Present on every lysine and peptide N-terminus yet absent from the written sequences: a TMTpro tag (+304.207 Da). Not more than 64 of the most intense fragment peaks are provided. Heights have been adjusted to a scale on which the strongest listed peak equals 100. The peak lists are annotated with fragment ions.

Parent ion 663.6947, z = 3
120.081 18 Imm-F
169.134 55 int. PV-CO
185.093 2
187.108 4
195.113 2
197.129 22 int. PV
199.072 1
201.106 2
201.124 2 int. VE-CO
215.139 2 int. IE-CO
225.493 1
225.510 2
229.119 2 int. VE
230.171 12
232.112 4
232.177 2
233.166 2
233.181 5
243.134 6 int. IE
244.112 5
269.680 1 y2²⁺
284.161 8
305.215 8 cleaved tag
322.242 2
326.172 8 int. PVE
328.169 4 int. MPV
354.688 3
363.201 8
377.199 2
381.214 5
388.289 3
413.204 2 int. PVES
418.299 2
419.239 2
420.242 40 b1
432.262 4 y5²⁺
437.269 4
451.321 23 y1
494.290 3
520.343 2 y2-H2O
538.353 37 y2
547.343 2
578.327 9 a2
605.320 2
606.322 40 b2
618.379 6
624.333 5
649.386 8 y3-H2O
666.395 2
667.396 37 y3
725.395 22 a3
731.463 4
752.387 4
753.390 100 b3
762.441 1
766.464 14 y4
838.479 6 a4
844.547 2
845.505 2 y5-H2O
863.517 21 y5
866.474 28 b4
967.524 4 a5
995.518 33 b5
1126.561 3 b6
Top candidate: DWFIEMPVESK
Confidence in the match: 0.99
Mods: only the fixed ones; Backbone bonds with an ion: 10 of 10; Organism: Rattus norvegicus; Observed mass: 1988.062 Da; Order not fixed by the main ion series: none

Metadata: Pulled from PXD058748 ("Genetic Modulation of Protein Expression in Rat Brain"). Species: Rattus norvegicus. Sample conditions: material: whole brain. Digestion: trypsin. Instrument: Orbitrap Fusion; fragmentation: HCD.